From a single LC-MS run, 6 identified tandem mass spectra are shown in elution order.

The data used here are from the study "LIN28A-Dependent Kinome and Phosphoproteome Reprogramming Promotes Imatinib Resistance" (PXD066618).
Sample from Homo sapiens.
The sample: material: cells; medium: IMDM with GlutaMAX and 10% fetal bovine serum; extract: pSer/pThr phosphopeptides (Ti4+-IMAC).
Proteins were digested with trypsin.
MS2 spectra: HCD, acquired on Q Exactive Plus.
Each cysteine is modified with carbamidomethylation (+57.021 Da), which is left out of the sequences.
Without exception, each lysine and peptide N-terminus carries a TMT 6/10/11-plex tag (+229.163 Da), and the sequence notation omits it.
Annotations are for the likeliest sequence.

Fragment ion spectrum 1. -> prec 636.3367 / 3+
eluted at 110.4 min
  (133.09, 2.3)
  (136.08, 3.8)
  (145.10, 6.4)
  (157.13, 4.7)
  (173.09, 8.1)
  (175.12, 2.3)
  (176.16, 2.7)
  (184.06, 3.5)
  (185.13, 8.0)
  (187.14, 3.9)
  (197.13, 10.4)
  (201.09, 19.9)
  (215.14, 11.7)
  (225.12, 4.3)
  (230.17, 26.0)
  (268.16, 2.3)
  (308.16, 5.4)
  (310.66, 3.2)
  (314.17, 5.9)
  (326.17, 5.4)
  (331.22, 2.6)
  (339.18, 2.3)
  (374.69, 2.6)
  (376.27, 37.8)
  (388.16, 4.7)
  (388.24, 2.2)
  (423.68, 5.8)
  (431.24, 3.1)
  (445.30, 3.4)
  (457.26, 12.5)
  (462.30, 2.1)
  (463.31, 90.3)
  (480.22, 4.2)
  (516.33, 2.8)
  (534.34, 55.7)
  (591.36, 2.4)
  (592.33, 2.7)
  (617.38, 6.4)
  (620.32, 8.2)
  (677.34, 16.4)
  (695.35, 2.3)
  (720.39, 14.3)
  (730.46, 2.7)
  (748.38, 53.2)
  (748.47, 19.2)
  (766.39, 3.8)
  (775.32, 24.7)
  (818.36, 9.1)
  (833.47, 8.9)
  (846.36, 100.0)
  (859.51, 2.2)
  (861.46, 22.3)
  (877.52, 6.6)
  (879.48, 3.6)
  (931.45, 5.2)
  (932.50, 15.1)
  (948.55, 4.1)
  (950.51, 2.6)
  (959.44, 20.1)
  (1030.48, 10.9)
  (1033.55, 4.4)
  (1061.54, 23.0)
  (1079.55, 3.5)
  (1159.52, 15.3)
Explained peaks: 376.27 (y1 +K), 463.31 (y2 +S), 534.34 (y3 +A), 748.47 (y5 +IT), 877.52 (y6 +E), 948.55 (y7 +A), 331.22 (b1 +T), 388.24 (b2 +G), 775.32 (b5 +S[Phospho]YG), 846.36 (b6 +A), 959.44 (b7 +L), 1030.48 (b8 +A), 1159.52 (b9 +E), 445.30 (y2-H2O), 516.33 (y3-H2O), 617.38 (y4-H2O), 730.46 (y5-H2O), 859.51 (y6-H2O), 457.26 (b3-H3PO4), 620.32 (b4-H3PO4), 677.34 (b5-H3PO4), 748.38 (b6-H3PO4), 861.46 (b7-H3PO4), 932.50 (b8-H3PO4), 1061.54 (b9-H3PO4), 818.36 (a6), 931.45 (a7), 145.10 (internal TA-CO), 157.13 (internal AL-CO), 173.09 (internal TA), 185.13 (internal AL), 187.14 (internal IT-CO), 197.13 (internal IT-H2O), 201.09 (internal AE), 215.14 (internal IT), 314.17 (internal LAE), 136.08 (imm. Y), 230.17 (intact tag)
Top candidate: TGS[Phospho]YGALAEITASK
Chance of being right: 0.99

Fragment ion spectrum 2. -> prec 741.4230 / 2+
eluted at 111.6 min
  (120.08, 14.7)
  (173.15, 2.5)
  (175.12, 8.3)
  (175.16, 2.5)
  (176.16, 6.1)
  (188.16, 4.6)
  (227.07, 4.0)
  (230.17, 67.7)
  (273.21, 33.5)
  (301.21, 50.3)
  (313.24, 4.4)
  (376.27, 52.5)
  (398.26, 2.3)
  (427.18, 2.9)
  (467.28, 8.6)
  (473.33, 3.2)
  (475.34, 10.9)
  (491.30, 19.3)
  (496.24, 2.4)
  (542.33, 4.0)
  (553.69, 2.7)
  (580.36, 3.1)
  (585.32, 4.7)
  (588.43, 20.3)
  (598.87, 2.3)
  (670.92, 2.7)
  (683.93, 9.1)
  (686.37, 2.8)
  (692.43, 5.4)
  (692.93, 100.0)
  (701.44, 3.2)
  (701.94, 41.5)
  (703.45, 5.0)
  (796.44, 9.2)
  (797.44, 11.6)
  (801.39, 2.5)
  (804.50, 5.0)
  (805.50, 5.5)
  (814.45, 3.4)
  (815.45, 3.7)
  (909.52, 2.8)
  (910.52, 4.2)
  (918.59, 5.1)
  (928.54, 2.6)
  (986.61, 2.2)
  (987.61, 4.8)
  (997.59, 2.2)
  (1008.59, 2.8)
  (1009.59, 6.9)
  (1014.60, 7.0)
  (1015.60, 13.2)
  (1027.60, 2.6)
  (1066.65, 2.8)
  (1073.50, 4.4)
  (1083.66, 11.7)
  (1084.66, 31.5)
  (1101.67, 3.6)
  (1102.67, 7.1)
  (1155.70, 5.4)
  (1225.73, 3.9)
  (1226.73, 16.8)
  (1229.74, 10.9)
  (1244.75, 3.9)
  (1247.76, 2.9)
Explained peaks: 376.27 (y1 +K), 475.34 (y2 +V), 588.43 (y3 +L), 703.45 (y4 +D), 804.50 (y5 +T), 301.21 (b1 +A), 398.26 (b2 +P), 986.61 (y7-H3PO4), 1083.66 (y8-H3PO4), 542.33 (y8-H3PO4++), 467.28 (b3-H3PO4), 580.36 (b4-H3PO4), 796.44 (b6-H3PO4), 909.52 (b7-H3PO4), 1008.59 (b8-H3PO4), 273.21 (a1), 692.43 (precursor-H3PO4++), 230.17 (intact tag)
Top candidate: APS[Phospho]LTDLVK
Chance of being right: 0.98

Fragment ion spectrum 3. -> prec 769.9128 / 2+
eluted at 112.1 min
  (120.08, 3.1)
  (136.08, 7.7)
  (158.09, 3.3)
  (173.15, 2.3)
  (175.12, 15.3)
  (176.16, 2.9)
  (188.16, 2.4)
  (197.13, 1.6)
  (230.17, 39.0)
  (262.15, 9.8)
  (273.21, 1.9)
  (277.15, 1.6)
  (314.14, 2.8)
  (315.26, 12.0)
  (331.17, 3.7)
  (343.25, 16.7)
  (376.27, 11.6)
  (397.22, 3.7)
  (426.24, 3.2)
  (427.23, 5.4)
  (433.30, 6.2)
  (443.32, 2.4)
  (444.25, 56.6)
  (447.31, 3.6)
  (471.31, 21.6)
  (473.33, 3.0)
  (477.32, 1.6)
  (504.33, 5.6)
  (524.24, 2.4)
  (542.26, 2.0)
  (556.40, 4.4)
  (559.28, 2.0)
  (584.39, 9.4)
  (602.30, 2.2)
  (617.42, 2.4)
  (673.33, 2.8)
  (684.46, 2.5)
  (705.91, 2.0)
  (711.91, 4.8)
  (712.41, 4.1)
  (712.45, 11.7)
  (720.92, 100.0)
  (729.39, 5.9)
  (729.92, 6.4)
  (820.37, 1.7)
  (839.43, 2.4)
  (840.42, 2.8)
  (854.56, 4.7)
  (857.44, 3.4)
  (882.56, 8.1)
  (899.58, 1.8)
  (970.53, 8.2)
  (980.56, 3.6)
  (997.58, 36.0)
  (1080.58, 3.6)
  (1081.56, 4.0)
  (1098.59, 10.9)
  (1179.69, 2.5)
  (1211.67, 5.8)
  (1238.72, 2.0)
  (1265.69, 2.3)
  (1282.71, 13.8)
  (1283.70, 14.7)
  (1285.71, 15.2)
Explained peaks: 175.12 (y1 +R), 262.15 (y2 +S), 343.25 (b1 +L), 471.31 (b2 +Q), 584.39 (b3 +L), 712.45 (b4 +Q), 882.56 (b6 +GL), 997.58 (b7 +D), 158.09 (y1-NH3), 331.17 (y3-H3PO4), 444.25 (y4-H3PO4), 559.28 (y5-H3PO4), 729.39 (y7-H3PO4), 857.44 (y8-H3PO4), 970.53 (y9-H3PO4), 1098.59 (y10-H3PO4), 980.56 (b7-NH3), 1179.69 (b9-H3PO4), 315.26 (a1), 443.32 (a2), 556.40 (a3), 684.46 (a4), 854.56 (a6), 720.92 (precursor-H3PO4++), 427.23 (internal QLQG), 230.17 (intact tag)
Top candidate: LQLQGLDLS[Phospho]SR
Chance of being right: 0.98

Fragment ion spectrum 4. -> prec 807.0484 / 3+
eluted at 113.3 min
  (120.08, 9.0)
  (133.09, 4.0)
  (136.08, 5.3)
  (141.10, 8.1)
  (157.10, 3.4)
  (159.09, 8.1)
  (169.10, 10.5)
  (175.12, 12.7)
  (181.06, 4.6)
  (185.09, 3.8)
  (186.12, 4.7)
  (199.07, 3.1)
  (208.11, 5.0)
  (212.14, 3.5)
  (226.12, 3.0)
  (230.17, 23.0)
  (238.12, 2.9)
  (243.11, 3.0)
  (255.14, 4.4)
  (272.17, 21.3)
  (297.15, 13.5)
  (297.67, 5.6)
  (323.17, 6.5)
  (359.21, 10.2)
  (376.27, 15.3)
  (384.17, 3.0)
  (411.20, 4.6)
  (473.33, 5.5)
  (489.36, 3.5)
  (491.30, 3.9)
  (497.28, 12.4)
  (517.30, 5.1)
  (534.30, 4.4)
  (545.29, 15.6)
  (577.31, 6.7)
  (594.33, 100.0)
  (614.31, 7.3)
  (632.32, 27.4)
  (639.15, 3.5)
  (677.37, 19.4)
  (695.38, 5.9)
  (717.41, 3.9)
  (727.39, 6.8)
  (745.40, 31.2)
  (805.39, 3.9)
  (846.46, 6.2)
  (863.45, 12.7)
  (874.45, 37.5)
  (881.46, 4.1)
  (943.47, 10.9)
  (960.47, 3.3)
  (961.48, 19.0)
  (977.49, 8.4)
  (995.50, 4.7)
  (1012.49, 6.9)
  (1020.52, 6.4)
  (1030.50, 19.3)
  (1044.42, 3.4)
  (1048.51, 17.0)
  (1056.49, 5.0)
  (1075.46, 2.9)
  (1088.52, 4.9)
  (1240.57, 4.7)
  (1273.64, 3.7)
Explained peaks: 175.12 (y1 +R), 272.17 (y2 +P), 497.28 (y4 +PQ), 594.33 (y5 +P), 297.67 (y5++), 1075.46 (y8 +NWT[Phospho]), 359.21 (b1 +E), 545.29 (b2 +W), 632.32 (b3 +S), 745.40 (b4 +L), 874.45 (b5 +E), 961.48 (b6 +S), 1048.51 (b7 +S), 255.14 (y2-NH3), 577.31 (y5-NH3), 677.37 (y6-H3PO4), 863.45 (y7-H3PO4), 977.49 (y8-H3PO4), 1273.64 (y11-H3PO4), 614.31 (b3-H2O), 727.39 (b4-H2O), 943.47 (b6-H2O), 1030.50 (b7-H2O), 517.30 (a2), 717.41 (a4), 846.46 (a5), 1020.52 (a7), 141.10 (internal PA-CO), 157.10 (internal SP-CO), 169.10 (internal PA), 185.09 (internal SP), 226.12 (internal PQ), 243.11 (internal QN), 297.15 (internal PAQ), 323.17 (internal PPQ), 411.20 (internal PAQN), 159.09 (imm. W), 230.17 (intact tag)
Top candidate: EWSLESSPAQNWT[Phospho]PPQPR
Chance of being right: 0.90
Other candidates: EWSLESS[Phospho]PAQNWTPPQPR (0.05)
The site of the modification is ambiguous.

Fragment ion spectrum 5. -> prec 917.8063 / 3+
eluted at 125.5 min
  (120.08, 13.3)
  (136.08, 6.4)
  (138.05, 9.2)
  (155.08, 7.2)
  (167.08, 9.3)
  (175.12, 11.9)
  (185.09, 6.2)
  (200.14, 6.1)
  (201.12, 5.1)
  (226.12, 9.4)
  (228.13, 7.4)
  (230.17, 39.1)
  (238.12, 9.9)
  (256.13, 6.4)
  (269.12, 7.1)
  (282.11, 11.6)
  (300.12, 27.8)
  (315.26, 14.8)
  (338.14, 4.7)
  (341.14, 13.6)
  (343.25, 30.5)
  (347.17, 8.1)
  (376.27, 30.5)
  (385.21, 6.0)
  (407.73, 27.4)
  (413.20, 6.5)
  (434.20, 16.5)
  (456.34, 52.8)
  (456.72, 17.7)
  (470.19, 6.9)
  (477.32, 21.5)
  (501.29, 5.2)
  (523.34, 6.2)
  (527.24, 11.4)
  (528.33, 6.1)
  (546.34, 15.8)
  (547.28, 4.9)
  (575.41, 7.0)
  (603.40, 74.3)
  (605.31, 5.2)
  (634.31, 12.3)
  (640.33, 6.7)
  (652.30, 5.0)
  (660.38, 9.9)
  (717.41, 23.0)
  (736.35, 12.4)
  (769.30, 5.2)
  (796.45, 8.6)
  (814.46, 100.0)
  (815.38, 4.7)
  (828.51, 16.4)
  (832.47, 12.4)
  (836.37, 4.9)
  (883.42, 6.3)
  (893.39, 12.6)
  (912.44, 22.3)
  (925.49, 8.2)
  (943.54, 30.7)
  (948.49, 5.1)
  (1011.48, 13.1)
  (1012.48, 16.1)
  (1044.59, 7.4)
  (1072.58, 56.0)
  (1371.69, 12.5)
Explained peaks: 376.27 (y1 +K), 477.32 (y2 +T), 815.38 (y5 +GNS[Phospho]), 912.44 (y6 +P), 456.72 (y6++), 634.31 (y9++ +NLQ), 343.25 (b1 +I), 456.34 (b2 +I), 603.40 (b3 +F), 828.51 (b5 +PQ), 943.54 (b6 +D), 1072.58 (b7 +E), 1371.69 (b10 +PSD), 546.34 (y3-H3PO4), 660.38 (y4-H3PO4), 717.41 (y5-H3PO4), 814.46 (y6-H3PO4), 407.73 (y6-H3PO4++), 315.26 (a1), 575.41 (a3), 1044.59 (a7), 155.08 (internal PG), 167.08 (internal PS-H2O), 185.09 (internal PS), 200.14 (internal LN-CO), 226.12 (internal PQ), 228.13 (internal LN), 269.12 (internal PGN), 282.11 (internal PSD-H2O), 300.12 (internal PSD), 341.14 (internal PQD), 413.20 (internal PSDL), 470.19 (internal PQDE), 527.24 (internal PSDLN), 640.33 (internal PSDLNL), 120.08 (imm. F), 230.17 (intact tag)
Top candidate: IIFPQDEPSDLNLQPGNS[Phospho]TK
Chance of being right: 0.98

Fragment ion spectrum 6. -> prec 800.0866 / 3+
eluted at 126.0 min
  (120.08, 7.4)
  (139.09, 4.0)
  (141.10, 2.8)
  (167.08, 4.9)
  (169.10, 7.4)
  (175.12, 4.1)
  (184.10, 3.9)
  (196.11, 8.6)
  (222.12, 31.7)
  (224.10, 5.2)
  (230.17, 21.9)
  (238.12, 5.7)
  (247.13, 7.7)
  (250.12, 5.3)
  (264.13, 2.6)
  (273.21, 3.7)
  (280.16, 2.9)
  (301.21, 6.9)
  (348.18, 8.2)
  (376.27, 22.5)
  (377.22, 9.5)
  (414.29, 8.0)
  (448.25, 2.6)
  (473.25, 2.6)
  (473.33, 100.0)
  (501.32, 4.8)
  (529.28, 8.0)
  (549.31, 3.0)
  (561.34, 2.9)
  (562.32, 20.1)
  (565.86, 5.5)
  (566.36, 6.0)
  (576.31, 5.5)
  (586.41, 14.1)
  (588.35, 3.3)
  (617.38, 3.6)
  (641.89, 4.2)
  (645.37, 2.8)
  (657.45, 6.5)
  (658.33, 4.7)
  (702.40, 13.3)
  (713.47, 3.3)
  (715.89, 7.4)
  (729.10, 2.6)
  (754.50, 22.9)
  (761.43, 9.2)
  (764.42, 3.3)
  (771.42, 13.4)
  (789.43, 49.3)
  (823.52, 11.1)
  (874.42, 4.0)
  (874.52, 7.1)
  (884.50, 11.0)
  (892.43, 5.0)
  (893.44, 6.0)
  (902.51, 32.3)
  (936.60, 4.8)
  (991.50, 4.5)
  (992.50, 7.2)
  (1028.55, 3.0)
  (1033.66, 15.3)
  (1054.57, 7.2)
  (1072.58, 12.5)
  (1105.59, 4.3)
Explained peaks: 376.27 (y1 +K), 473.33 (y2 +P), 586.41 (y3 +L), 657.45 (y4 +A), 754.50 (y5 +P), 301.21 (b1 +A), 414.29 (b2 +L), 501.32 (b3 +S), 588.35 (b4 +S), 645.37 (b5 +G), 702.40 (b6 +G), 789.43 (b7 +S), 902.51 (b8 +I), 823.52 (y6-H3PO4), 936.60 (y7-H3PO4), 1033.66 (y8-H3PO4), 565.86 (y9-H3PO4++), 771.42 (b7-H2O), 884.50 (b8-H2O), 1072.58 (b10-H3PO4), 273.21 (a1), 617.38 (a5), 761.43 (a7), 874.52 (a8), 141.10 (internal PA-CO), 169.10 (internal PA), 230.17 (intact tag), 566.36 (y9-H3PO4++ isotope)
Top candidate: ALSSGGSITS[Phospho]PPLS[Phospho]PALPK
Chance of being right: 0.90
Other candidates: ALSSGGSIT[Phospho]SPPLS[Phospho]PALPK (0.10)
The site of the modification is ambiguous.